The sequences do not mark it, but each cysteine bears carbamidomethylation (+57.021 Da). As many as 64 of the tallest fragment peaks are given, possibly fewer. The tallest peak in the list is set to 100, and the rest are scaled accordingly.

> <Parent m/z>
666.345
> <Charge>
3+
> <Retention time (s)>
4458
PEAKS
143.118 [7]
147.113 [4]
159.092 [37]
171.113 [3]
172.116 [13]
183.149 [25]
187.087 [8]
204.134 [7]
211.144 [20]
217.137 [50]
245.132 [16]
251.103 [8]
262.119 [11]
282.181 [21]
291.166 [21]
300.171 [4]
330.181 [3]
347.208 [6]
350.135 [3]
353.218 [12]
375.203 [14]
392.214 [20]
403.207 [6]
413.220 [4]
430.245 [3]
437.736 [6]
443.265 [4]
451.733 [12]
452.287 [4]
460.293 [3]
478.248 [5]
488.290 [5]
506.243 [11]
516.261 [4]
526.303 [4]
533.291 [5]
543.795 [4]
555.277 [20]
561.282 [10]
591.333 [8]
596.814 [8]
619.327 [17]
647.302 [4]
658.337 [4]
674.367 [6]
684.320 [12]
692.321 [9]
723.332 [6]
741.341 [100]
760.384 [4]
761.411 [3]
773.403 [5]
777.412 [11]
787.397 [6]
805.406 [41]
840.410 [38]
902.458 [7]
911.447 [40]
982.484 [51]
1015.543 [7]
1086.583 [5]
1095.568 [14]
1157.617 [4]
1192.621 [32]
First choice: MLGGFLWPLAAVGEYTSGK
Posterior probability: 0.99
Modifications: none
Bond coverage: 15 of 18
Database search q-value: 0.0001
Source protein: Photosystem I reaction center subunit III (psaF, P29256)
Location: 134-152
Organism: Synechocystis sp.
Precursor neutral mass: 1996.013 Da
Residues whose order the peaks leave open: M1-L2, G3-F5
Annotated peaks:
143.118 → internal LG-CO
147.113 → y1
159.092 → imm. W
171.113 → internal LG
183.149 → internal PL-CO
204.134 → y2
211.144 → internal PL
217.137 → a2
245.132 → b2
262.119 → internal GGF
282.181 → internal PLA
291.166 → y3
300.171 → internal LW
350.135 → internal GEY
353.218 → internal PLAA
375.203 → internal LGGF
392.214 → y4
452.287 → internal PLAAV
478.248 → a5
506.243 → b5
555.277 → y5
591.333 → a6
596.814 → y12++
619.327 → b6
684.320 → y6
723.332 → y7-H2O
741.341 → y7
777.412 → a7
787.397 → b7-H2O
805.406 → b7
840.410 → y8
902.458 → b8
911.447 → y9
982.484 → y10
1015.543 → b9
1086.583 → b10
1095.568 → y11
1157.617 → b11
1192.621 → y12

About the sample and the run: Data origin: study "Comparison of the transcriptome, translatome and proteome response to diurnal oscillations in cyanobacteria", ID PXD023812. The sample derives from Synechocystis sp. PCC 6803 substr. GT-I. Experimental condition: strain: PCC 6803 substrain GT-I; material: cells; medium: BG-11; setting: turbidostat photobioreactor, artificial day-night light regime, 7% CO2. Peptides were generated by digestion with trypsin. Setup: Q Exactive HF, HCD.